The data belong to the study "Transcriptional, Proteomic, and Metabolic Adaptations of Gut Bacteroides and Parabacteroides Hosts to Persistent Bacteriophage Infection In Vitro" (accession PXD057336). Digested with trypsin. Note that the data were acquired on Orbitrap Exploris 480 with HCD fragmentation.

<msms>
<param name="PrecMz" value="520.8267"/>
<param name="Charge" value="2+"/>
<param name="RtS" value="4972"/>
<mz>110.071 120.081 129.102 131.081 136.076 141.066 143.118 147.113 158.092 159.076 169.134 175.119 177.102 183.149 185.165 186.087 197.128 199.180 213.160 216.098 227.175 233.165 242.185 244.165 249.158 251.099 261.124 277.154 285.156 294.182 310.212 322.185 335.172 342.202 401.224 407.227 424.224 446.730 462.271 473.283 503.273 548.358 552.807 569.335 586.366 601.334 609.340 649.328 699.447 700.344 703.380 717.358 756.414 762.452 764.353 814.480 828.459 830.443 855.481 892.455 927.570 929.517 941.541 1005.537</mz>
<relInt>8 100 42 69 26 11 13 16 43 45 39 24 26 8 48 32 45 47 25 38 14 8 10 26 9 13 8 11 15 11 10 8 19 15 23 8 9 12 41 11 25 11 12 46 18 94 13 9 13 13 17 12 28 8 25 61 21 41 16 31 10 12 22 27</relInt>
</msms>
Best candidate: IIDILLNAR (prob. 0.99)
PTMs: none | Calculated monoisotopic mass: 1039.6390 Da | Share of listed intensity explained: 19% | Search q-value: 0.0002 | Measured neutral mass: 1039.639 Da
Peak assignments:
175.119 → y1 +R
473.283 → y4 +LNA
586.366 → y5 +L
699.447 → y6 +I
814.480 → y7 +D
927.570 → y8 +I
227.175 → b2 +II
342.202 → b3 +D
158.092 → y1-NH3
569.335 → y5-NH3
199.180 → a2
Likely also present: NAVFFPAFK (2+, m/z 520.78): y1 147.113, b2 186.087, b3 285.156, y2 294.182, y4 462.271, y5 609.340, y7 855.481